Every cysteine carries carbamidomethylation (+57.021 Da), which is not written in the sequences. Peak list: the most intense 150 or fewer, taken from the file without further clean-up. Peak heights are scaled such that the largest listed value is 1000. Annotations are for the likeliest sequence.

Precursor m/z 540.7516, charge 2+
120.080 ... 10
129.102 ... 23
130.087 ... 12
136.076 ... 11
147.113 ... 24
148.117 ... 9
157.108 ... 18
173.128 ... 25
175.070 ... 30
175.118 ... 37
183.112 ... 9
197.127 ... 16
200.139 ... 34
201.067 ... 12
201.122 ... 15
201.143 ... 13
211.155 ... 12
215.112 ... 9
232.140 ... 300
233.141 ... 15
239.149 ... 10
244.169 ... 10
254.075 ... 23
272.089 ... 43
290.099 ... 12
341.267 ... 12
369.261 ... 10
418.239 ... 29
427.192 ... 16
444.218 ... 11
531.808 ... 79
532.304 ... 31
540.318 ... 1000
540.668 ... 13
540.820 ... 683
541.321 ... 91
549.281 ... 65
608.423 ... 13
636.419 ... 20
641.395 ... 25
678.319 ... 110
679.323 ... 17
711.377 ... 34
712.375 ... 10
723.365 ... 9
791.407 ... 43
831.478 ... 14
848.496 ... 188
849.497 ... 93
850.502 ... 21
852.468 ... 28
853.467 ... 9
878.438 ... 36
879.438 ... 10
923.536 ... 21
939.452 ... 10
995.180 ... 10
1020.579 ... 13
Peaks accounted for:
  157.108 y1-H2O
  175.070 a2
  175.118 y1
  272.089 b3-H2O
  290.099 b3
  418.239 y4
  549.281 y5
  678.319 y6
  679.323 y6+i
  791.407 y7
  878.438 y8
  879.438 y8+i
Best match: DSSLEMSGVR (prob. 0.98)
Molecular formula: C42H73N13O18S | Error: -2.8 ppm | Intensity explained: 13% | Backbone bonds with an ion: 6 of 9 | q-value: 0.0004 | Measured neutral mass: 1079.489 Da
Probable second peptide in the scan: RVIPGLPDGR (2+, m/z 540.32): y2 232.140, b3 369.261, y4 444.218, b6 636.419, y7 711.377, b8 848.496

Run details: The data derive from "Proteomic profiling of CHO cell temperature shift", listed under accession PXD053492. The specimen is from Cricetulus griseus. Sample details: strain: CHO-K1 (monoclonal antibody producing); material: cells; medium: SFM-II; treatment: 37 °C (no shift). enzyme=trypsin. How were the spectra acquired? On Orbitrap Eclipse, using HCD.